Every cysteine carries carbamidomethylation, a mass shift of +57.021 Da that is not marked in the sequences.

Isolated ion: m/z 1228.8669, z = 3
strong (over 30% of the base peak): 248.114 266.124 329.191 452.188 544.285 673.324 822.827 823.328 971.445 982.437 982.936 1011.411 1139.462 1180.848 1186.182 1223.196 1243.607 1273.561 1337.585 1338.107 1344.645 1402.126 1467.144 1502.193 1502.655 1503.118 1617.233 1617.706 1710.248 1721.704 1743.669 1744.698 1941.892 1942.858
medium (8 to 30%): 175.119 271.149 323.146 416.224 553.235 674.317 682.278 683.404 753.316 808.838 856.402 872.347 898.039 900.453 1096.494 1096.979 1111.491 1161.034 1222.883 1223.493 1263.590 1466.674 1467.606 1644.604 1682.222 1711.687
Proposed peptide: GAHGETEAEEGAPEGAEVPQGGEETSGAQQVEGASPGR with a sodium ion in place of a proton (+21.982 Da) (unlocalised)
Confidence in the match: 0.90
Precursor neutral mass: 3683.579 Da
Annotation:
ion	m/z
y1	175.119
b3-18	248.114
b3	266.124
b4	323.146
y3	329.191
y4	416.224
b5	452.188
y6	544.285
b6	553.235
y7	673.324
b7	682.278
b8	753.316
b17^2	822.827
b17^2+i	823.328
b18^2	872.347
y9	900.453
y20^2	971.445
b10	1011.411
y22^2	1096.494
b12	1139.462
y36^3	1186.182
precursor-18^3	1222.883
precursor-17^3	1223.196
y13	1243.607
y26^2	1273.561
y28^2	1337.585
y14	1344.645
y29^2	1402.126
y35^2	1710.248
y20	1941.892

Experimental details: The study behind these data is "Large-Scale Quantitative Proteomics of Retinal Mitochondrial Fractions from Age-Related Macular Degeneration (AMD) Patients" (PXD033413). The sample was taken from Homo sapiens. Conditions of this sample: material: retinal pigment epithelium, organelle-enriched fraction; clinical group: early AMD (Minnesota Grading System stage 2). Digestion of the proteins employed trypsin. Acquisition instrument: Orbitrap Fusion Lumos.